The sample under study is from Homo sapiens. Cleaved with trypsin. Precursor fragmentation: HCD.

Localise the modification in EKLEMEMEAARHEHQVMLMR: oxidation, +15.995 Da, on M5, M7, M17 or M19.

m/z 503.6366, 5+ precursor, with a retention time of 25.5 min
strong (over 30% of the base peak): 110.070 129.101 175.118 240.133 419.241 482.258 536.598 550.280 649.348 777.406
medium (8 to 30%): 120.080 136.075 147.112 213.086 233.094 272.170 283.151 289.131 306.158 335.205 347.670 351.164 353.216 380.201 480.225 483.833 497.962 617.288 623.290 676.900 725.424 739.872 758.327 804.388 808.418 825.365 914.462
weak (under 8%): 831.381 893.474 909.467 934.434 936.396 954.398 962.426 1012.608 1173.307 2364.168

Compatible with y15+++ at 623.290 and y15++ at 934.434: M5. Not compatible: M7. Agreement with y13+++ at 536.598, y4 at 550.280 and y5 at 649.348 is found for M5 but not for M17. Compatible with y3 at 419.241, y4 at 550.280 and y5 at 649.348: M5. Not compatible: M19. The answer is M5, corresponding to EKLEM[Oxidation]EMEAARHEHQVMLMR.

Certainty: highly likely
Also possible: EKLEMEM[Oxidation]EAARHEHQVMLMR, less likely
Explained peaks, assuming the first: 175.118 = y1, 306.158 = y2, 419.241 = y3, 550.280 = y4, 649.348 = y5, 777.406 = y6, 914.462 = y7, 739.872 = y12++, 804.388 = y13++, 536.598 = y13+++, 934.434 = y15++, 623.290 = y15+++, 289.131 = y2-NH3, 240.133 = b2-H2O, 353.216 = b3-H2O, 482.258 = b4-H2O, 758.327 = b6-H2O, 110.070 = imm H